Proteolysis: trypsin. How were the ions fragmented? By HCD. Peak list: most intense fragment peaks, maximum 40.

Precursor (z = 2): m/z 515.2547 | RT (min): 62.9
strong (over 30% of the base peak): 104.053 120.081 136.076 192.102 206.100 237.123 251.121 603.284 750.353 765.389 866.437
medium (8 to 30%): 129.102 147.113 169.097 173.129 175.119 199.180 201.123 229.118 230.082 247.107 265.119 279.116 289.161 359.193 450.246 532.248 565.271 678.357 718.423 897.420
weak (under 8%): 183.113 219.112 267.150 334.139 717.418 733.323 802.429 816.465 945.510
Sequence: YTSIDQFR [0.99]
Molecular formula: C46H68N12O15 | Mass error: +2.1 ppm | Explained intensity: 46% | Cleavages seen: 6 of 7 | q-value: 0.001 | Order not shown by the fragments: Q6-F7
Fragment matches:
136.076  immonium Y
765.389  y_6
120.081  immonium F
237.123  a_2
866.437  y_7
565.271  y_4
450.246  y_3
175.119  y_1
678.357  y_5
247.107  b_2-H2O
229.118  int ID
265.119  b_2
201.123  int SI
173.129  int SI-CO
183.113  int SI-H2O
334.139  b_3-H2O